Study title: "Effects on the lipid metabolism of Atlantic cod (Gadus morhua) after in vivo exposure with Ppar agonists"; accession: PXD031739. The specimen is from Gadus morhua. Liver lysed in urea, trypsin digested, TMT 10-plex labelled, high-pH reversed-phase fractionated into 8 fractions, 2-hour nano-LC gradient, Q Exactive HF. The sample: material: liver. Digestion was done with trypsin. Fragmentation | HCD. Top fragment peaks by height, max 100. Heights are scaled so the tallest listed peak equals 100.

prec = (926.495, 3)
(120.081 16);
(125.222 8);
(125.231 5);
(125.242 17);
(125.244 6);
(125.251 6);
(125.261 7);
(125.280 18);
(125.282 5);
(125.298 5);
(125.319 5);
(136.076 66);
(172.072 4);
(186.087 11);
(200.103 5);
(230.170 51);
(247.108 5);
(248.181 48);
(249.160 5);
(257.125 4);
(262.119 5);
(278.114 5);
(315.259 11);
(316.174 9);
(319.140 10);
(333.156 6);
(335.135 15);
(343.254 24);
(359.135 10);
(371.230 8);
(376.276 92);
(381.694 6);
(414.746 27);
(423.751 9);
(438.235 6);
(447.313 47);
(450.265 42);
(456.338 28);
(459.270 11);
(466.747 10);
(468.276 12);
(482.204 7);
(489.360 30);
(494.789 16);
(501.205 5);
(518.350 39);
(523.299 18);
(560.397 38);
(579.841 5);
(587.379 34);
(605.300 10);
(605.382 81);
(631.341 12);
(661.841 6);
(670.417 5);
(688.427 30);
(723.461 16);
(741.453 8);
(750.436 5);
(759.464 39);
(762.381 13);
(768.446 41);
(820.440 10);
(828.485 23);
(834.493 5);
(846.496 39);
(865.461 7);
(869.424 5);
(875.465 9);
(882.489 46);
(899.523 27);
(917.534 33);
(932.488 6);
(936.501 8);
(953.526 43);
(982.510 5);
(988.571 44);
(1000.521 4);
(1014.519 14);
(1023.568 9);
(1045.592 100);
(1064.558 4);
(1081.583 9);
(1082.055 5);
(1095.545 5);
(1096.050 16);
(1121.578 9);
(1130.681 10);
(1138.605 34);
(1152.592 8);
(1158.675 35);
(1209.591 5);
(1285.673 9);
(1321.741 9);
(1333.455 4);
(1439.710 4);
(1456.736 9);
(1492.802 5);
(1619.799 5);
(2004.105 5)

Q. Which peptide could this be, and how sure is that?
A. [TMT6plex]-IIMTASAAGLYGNFGQANYSAAK[TMT6plex]
Certainty: 99%
Other contenders: none

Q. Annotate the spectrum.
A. [(120.081, "immonium F"), (136.076, "immonium Y"), (172.072, "int(GN)"), (186.087, "int(GQ)"), (200.103, "int(QA)"), (230.170, "intact tag"), (257.125, "int(GQA)"), (262.119, "int(NF)"), (278.114, "int(NY)"), (315.259, "a1"), (319.140, "int(GNF)"), (333.156, "int(FGQ)"), (335.135, "int(YGN)"), (343.254, "b1"), (376.276, "y1"), (447.313, "y2"), (456.338, "b2"), (482.204, "int(YGNF)"), (518.350, "y3"), (587.379, "b3"), (605.382, "y4"), (670.417, "b4-18"), (688.427, "b4"), (741.453, "b5-18"), (750.436, "y5-18"), (759.464, "b5"), (768.446, "y5"), (828.485, "b6-18"), (846.496, "b6"), (865.461, "y6-17"), (882.489, "y6"), (899.523, "b7-18"), (917.534, "b7"), (936.501, "y7-17"), (953.526, "y7"), (988.571, "b8"), (1045.592, "b9"), (1064.558, "y8-17"), (1081.583, "y8"), (1096.050, "y20(2+)"), (1121.578, "y9-17"), (1130.681, "a10"), (1138.605, "y9"), (1158.675, "b10"), (1209.591, "y22-17(2+)"), (1285.673, "y10"), (1321.741, "b11"), (1439.710, "y12-17"), (1456.736, "y12"), (1492.802, "b13"), (1619.799, "y13")]

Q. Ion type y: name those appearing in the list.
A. y1, y2, y3, y4, y5, y6, y7, y8, y9, y10, y12, y13 and y20.

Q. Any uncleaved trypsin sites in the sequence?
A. Missed sites: 0.

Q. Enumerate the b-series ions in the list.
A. b1, b2, b3, b4, b5, b6, b7, b8, b9, b10, b11 and b13.

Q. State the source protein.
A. Ketoreductase domain-containing protein (hsd17b4, A0A8C4Z5U8), residues 146 to 168.